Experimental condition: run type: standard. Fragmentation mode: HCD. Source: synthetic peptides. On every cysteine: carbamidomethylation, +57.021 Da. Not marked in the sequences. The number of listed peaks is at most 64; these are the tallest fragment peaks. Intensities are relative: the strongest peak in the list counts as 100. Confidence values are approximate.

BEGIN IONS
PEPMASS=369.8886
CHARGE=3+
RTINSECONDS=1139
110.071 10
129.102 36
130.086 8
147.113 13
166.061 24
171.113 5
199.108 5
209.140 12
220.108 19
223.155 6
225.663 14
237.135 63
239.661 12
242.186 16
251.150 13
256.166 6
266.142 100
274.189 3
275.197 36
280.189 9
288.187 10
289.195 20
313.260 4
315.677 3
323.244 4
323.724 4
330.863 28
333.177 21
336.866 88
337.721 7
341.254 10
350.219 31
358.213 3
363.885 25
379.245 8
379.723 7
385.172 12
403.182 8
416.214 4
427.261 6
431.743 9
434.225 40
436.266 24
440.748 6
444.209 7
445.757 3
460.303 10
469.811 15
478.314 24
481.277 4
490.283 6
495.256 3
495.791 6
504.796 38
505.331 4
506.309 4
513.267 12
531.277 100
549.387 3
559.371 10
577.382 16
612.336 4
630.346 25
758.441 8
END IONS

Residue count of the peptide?
Its length is 10 residues.

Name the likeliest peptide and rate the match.
VHLKVPTGEK
Match confidence: confident, 99%
Close rivals: none close

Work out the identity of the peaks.
y(1) +K (147.11), y(3) +GE (333.18), y(4) +T (434.23), y(5) +P (531.28), y(5)^2 (266.14), y(6) +V (630.35), y(6)^2 (315.68), y(7) +K (758.44), y(7)^2 (379.72), y(8)^2 +L (436.27), y(9)^2 +H (504.80), y(9)^3 (336.87), b(2) +VH (237.14), b(3) +L (350.22), b(4) +K (478.31), b(4)^2 (239.66), b(5) +V (577.38), b(5)^2 (289.20), b(6)^2 +P (337.72), b(9)^2 +TGE (481.28), y(1)-H2O (129.10), y(1)-NH3 (130.09), y(4)-H2O (416.21), y(5)-H2O (513.27), y(6)-H2O (612.34), y(8)-H2O^2 (427.26), y(9)-H2O^2 (495.79), b(4)-H2O (460.30), b(5)-H2O (559.37), b(5)-H2O^2 (280.19), a(2) (209.14), a(5) (549.39), parent-H2O^3 (363.89), int PT-CO (171.11), int PT (199.11), int HL-CO (223.16), int LK (242.19), int HL (251.15), int LKV (341.25), int HLK (379.25), int PTGE (385.17), Imm-H (110.07)